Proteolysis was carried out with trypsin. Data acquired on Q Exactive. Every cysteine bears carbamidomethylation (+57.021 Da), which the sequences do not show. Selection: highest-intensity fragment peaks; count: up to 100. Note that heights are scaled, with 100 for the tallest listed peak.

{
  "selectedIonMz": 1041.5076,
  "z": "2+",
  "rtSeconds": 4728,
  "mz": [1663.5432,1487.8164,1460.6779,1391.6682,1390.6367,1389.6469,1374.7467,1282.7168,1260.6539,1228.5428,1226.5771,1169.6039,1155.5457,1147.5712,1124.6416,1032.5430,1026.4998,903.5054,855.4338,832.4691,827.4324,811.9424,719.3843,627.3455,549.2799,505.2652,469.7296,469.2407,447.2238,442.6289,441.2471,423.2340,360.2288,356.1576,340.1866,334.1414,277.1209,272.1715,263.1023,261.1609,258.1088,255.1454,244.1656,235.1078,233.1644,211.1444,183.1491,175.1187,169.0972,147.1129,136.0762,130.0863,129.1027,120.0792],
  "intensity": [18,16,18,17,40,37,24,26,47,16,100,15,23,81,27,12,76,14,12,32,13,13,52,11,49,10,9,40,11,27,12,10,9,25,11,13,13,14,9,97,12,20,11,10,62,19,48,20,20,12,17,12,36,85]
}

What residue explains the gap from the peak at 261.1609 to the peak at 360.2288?
gap=99.0679; residue=valine (V); residue mass=99.0684

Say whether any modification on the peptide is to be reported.
No modifications to list.

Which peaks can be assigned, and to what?
y1 = 175.1187 | y3 = 423.2340 | y7 = 855.4338 | y9 = 1026.4998 | y10 = 1155.5457 | y11 = 1226.5771 | y12 = 1389.6469 | y13 = 1460.6779 | b2 = 261.1609 | b3 = 360.2288 | a2 = 233.1644 | internal AEG = 258.1088 | internal FDA = 334.1414 | internal MLTT = 447.2238 | immonium F = 120.0792 | immonium Y = 136.0762

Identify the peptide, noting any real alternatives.
FLVFDAYAEGNSMLTTFR
P(correct): 0.99
Other candidates: none

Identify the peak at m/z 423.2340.
m/z: 423.2340 | Ion: y3 | Description: the last 3 residues (TFR), charge 1+

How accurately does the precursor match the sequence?
Calculation gives m/z 1041.5037, hence an error of +3.8 ppm.